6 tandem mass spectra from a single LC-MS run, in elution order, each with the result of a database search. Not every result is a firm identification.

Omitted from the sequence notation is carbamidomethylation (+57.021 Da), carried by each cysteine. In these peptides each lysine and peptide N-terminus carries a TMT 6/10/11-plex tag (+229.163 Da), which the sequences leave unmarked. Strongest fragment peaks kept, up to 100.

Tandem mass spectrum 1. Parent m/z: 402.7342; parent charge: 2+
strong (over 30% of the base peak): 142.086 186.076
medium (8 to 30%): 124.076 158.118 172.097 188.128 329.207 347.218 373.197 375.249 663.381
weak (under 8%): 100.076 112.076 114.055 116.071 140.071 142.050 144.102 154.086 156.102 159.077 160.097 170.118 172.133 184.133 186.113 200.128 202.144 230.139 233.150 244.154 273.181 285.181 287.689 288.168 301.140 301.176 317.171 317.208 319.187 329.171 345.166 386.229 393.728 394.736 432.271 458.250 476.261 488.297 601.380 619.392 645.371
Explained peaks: -
First choice: not identified

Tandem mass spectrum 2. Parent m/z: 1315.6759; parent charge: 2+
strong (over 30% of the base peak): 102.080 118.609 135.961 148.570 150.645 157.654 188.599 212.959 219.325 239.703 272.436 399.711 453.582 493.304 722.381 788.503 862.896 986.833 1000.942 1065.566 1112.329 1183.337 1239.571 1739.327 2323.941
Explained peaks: -
First choice: unassigned

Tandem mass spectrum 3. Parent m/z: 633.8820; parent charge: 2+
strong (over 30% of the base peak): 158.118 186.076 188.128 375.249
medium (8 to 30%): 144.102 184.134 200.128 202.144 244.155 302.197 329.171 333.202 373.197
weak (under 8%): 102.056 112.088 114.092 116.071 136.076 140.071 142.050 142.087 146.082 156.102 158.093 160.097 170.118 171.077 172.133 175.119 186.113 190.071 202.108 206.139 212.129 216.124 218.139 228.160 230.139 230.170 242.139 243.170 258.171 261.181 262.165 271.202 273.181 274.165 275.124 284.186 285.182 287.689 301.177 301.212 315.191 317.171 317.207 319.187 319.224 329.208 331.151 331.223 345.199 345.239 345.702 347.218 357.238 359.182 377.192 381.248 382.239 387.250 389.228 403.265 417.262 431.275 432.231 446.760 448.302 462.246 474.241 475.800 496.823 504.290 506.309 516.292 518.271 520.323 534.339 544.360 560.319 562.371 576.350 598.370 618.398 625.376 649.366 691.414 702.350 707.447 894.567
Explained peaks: -
First choice: unidentified

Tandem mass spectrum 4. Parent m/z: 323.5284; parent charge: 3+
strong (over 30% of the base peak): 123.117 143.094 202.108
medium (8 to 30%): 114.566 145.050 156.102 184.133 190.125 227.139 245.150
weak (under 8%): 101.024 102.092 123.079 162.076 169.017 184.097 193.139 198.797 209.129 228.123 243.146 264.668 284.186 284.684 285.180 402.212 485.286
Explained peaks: -
First choice: not identified

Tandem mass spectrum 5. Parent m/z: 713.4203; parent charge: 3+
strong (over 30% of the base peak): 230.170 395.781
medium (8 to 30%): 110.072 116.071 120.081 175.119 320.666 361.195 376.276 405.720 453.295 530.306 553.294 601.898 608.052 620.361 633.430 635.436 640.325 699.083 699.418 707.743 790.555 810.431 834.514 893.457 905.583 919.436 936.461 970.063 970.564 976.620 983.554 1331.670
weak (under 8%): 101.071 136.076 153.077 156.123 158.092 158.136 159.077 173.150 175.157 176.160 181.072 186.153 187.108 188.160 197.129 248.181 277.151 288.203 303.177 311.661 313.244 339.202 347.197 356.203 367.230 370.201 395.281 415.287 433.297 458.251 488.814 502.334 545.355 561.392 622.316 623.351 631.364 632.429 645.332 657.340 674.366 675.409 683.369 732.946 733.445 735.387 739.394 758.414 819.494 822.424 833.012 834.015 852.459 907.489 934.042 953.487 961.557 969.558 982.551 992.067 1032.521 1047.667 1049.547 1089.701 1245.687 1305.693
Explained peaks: -
First choice: no reliable match

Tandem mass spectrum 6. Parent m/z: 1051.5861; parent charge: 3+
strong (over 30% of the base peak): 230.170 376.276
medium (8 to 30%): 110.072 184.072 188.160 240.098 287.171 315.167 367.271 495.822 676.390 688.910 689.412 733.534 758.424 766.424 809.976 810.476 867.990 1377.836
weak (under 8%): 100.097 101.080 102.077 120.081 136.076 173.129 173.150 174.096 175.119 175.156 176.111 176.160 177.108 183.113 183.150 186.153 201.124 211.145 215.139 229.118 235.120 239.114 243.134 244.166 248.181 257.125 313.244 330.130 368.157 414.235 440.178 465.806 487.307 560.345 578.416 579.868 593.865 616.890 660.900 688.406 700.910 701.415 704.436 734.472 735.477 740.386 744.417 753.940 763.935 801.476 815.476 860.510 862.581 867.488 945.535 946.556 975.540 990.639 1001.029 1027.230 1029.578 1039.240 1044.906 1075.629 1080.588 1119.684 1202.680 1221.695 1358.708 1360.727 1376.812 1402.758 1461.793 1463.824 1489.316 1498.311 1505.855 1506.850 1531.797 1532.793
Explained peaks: -
First choice: unknown

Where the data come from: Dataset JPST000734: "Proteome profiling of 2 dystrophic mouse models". Organism: Mus musculus. Recorded for this sample: strain: C57BL/6 background; material: tibialis anterior muscle; health: mixed: healthy and Duchenne muscular dystrophy models; time: 16 weeks of age; multiplexed genotypes: wild type, mdx, mdx52 (3 mice each); fraction: IEF fraction 47. Protease: trypsin. Acquisition details: instrument Q Exactive, fragmentation HCD.